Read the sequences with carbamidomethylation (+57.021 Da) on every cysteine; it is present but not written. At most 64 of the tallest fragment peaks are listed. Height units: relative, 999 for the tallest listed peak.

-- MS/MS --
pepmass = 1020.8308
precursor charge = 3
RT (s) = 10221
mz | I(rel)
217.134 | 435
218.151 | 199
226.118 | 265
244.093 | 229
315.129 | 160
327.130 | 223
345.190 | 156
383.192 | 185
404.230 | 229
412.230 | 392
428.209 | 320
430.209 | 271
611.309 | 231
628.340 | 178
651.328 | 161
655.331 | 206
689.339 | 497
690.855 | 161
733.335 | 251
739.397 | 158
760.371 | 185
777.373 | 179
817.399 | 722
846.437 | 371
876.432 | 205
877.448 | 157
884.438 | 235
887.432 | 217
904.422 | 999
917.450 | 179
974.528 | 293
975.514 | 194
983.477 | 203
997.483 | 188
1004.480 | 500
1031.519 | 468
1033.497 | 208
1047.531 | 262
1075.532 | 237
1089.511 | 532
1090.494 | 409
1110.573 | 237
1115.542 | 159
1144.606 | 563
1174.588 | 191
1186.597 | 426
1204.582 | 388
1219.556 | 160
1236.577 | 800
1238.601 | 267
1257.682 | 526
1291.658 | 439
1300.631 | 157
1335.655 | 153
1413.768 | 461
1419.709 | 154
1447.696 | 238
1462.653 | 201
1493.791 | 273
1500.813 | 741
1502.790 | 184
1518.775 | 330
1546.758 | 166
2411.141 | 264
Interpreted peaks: no assignments
Likeliest peptide: no peptide assigned

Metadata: Sample: Schistosoma mansoni. Sample details: material: male posterior third (back end); time: adult, 45 days after mouse infection; sex: male. The protease used was trypsin.